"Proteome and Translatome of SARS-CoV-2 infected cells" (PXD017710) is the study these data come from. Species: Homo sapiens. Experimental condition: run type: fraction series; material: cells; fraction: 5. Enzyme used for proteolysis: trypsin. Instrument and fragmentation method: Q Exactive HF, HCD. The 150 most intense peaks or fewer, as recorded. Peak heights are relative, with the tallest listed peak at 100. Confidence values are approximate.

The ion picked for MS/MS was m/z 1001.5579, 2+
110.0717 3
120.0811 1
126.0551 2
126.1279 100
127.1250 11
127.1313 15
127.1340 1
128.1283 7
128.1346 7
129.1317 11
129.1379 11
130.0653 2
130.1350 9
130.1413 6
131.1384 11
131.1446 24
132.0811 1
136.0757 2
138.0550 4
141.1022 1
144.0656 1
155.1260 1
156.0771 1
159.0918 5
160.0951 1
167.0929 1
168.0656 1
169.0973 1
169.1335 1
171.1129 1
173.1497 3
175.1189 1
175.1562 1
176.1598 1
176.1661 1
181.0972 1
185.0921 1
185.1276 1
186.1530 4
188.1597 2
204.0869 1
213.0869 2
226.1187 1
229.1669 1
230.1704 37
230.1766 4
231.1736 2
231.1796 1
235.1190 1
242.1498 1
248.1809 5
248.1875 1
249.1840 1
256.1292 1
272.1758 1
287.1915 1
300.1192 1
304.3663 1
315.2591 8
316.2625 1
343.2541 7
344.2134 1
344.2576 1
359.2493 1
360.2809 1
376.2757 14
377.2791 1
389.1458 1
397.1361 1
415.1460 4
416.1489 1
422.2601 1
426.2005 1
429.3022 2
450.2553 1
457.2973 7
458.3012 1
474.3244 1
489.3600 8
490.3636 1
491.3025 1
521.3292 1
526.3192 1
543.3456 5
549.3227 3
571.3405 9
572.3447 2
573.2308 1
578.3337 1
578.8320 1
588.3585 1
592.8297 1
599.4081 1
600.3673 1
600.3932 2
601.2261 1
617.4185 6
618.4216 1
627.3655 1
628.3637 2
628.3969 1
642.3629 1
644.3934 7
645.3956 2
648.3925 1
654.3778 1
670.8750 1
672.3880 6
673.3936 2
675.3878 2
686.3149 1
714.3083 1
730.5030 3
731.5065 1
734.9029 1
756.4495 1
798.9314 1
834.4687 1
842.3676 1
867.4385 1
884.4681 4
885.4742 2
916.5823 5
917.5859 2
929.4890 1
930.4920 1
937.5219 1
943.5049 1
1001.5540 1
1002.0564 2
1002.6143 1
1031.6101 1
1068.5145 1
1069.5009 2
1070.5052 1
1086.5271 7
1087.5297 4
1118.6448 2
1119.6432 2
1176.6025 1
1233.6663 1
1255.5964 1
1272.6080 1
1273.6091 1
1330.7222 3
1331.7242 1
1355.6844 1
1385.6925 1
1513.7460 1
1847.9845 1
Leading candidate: (+229.16)-LNNTPDSDWLQLK(+229.16) - 99%
PTMs: a TMT 6/10/11-plex tag on the N-terminus and a TMT 6/10/11-plex tag on K13
Precursor error: +3.8 ppm
Matched intensity: 82%
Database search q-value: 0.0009
From protein: Zinc transporter ZIP10 (SLC39A10, Q9ULF5)
Species: Homo sapiens
Residues whose order the peaks leave open: none
Peak labels:
126.1279	tag reporter
127.1250	tag reporter
127.1313	tag reporter
127.1340	tag reporter
128.1283	tag reporter
128.1346	tag reporter
129.1317	tag reporter
129.1379	tag reporter
130.1350	tag reporter
130.1413	tag reporter
131.1384	tag reporter
131.1446	tag reporter
159.0918	imm. W
160.0951	imm. W isotope
185.0921	PD-CO internal
213.0869	PD internal
230.1704	intact tag
231.1736	intact tag isotope
242.1498	LQ internal
300.1192	PDS internal
315.2591	a1
316.2625	a1 isotope
343.2541	b1
344.2576	b1 isotope
359.2493	y1-NH3
376.2757	y1
377.2791	y1 isotope
389.1458	SDW internal
415.1460	PDSD internal
416.1489	PDSD internal isotope
429.3022	a2
457.2973	b2
458.3012	b2 isotope
489.3600	y2
490.3636	y2 isotope
543.3456	a3
571.3405	b3
572.3447	b3 isotope
599.4081	y3-H2O
600.3932	y3-NH3
601.2261	PDSDW internal
617.4185	y3
618.4216	y3 isotope
644.3934	a4
645.3956	a4 isotope
654.3778	b4-H2O
672.3880	b4
673.3936	b4 isotope
714.3083	PDSDWL internal
730.5030	y4
731.5065	y4 isotope
867.4385	b6-NH3
884.4681	b6
885.4742	b6 isotope
916.5823	y5
917.5859	y5 isotope
1001.5540	parent++
1002.0564	parent++ isotope
1031.6101	y6
1068.5145	b8-H2O
1069.5009	b8-NH3
1070.5052	b8-NH3 isotope
1086.5271	b8
1087.5297	b8 isotope
1118.6448	y7
1119.6432	y7 isotope
1233.6663	y8
1272.6080	b9
1273.6091	b9 isotope
1330.7222	y9
1331.7242	y9 isotope
1385.6925	b10
1513.7460	b11